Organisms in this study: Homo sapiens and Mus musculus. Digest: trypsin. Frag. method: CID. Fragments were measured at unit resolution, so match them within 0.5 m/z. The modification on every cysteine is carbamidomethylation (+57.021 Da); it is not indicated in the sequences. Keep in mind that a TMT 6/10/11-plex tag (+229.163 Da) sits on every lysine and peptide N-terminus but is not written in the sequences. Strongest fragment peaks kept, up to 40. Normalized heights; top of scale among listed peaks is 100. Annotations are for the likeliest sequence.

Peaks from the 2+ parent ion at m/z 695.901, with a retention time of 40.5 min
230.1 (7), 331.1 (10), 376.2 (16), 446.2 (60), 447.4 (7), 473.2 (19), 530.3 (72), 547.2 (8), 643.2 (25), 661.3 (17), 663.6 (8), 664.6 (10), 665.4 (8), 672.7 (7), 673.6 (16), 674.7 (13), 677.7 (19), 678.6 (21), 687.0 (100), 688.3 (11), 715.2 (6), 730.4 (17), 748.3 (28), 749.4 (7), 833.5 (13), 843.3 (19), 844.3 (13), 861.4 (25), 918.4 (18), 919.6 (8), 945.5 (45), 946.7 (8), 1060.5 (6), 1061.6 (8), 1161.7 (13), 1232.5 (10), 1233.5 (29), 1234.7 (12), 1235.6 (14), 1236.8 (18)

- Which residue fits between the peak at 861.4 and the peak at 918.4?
  Subtraction gives 57.0, which matches the residue mass of glycine (G) (57.0).

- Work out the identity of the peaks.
  y1 +K 376.2 | y3 +GP 530.3 | y5 +SI 730.4 | y7 +TN 945.5 | y8 +D 1060.5 | b1 +T 331.1 | b2 +D 446.2 | b3 +T 547.2 | b4 +N 661.3 | b5 +S 748.3 | b6 +I 861.4 | b7 +G 918.4 | b6-H2O 843.3 | y2 or y7(2+) 473.2 | b4-H2O or y4 643.2 | parent-H2O(2+) 687.0 | b5 M+1 749.4 | b7 M+1 919.6 | y7 M+1 946.7

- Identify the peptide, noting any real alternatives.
  TDTNSIGPK
ID confidence: high